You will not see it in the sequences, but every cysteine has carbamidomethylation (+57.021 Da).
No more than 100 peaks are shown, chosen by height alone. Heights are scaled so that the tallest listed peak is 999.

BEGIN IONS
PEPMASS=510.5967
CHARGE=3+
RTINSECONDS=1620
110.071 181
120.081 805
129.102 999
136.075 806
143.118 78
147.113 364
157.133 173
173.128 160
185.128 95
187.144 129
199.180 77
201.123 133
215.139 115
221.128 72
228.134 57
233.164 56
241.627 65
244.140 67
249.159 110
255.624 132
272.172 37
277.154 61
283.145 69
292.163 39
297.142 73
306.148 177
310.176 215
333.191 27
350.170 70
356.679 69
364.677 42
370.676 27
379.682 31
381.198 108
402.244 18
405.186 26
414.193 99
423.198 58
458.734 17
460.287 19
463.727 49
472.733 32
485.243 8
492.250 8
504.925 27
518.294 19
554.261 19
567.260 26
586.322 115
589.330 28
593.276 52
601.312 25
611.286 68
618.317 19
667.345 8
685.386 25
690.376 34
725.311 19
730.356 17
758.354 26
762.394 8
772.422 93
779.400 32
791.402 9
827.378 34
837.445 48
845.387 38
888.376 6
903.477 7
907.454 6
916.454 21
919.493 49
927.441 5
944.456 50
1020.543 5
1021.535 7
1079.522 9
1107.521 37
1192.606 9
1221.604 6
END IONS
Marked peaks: 147.113 y1, 586.322 y4, 685.386 y5, 919.493 y7, 1192.606 y9, 611.286 b5, 306.148 b5(2+), 845.387 b7, 423.198 b7(2+), 944.456 b8, 472.733 b8(2+), 1107.521 b9, 554.261 b9(2+), 129.102 y1-18, 593.276 b5-18, 297.142 b5-18(2+), 827.378 b7-18, 414.193 b7-18(2+), 463.727 b8-18(2+), 1079.522 a9, 504.925 p-17(3+), 110.071 immonium H, 136.075 immonium Y
Potential peptides:
#1 HLSWSAYVYYLK (likely, 80%)
#2 HLSWSAYVYLYK (unlikely, 10%)
The order of two neighbouring residues is in doubt.

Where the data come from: The sample was digested using trypsin. Spectra from Q Exactive HF.